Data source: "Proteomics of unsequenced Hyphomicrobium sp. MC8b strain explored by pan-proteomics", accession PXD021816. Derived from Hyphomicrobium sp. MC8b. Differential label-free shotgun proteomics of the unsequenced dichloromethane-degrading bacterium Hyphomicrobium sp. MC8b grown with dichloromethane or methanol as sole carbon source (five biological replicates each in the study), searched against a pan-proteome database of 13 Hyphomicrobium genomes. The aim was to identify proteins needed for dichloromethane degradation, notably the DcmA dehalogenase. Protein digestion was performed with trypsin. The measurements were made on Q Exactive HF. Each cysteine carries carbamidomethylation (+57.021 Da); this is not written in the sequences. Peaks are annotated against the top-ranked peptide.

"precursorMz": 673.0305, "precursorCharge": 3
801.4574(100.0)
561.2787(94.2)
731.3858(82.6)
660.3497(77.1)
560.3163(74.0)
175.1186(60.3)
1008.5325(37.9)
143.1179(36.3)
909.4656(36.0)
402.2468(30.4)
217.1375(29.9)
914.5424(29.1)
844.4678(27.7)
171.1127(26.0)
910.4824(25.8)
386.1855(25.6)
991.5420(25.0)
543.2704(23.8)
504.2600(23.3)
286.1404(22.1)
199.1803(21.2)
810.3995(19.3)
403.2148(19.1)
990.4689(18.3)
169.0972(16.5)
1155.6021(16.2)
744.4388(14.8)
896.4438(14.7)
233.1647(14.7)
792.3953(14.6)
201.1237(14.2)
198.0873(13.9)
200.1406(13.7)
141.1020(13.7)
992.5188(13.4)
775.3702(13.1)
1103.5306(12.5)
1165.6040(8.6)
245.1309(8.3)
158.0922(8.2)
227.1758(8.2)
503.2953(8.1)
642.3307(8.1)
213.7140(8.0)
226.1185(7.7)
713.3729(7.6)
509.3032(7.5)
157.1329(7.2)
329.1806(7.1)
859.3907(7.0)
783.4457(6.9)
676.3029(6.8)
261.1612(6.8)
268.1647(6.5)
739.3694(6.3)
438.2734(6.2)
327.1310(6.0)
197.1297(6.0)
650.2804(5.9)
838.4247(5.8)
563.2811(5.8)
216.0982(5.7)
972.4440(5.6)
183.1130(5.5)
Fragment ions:
* 158.0922 = y(1)-NH3
* 175.1186 = y(1)
* 198.0873 = internal GTG-H2O
* 216.0982 = internal GTG
* 217.1375 = a(2)
* 245.1309 = b(2)
* 329.1806 = internal QVT
* 402.2468 = y(4)
* 503.2953 = y(5)
* 560.3163 = y(6)
* 676.3029 = b(6)
* 744.4388 = y(8)
* 775.3702 = b(7)
* 783.4457 = y(9)-H2O
* 801.4574 = y(9)
* 859.3907 = b(8)-NH3
* 914.5424 = y(10)
* 972.4440 = b(9)-H2O
* 990.4689 = b(9)
* 1103.5306 = b(10)
First choice: MLSSEQVTNIIGALGTGIGR
Reliability: firm
PTMs: none
Elemental formula: C85H149N25O29S
Monoisotopic mass: 2016.0674 Da
Precursor error: +1.1 ppm
Explained intensity: 34%
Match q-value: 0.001
Protein: DNA gyrase subunit B (gyrB, N0AYI5)
Position in protein: 478-497
Precursor neutral mass: 2016.070 Da
Order not shown by the fragments: M1-L2, S3-Q6, T8-N9, A13-L14, G17-G19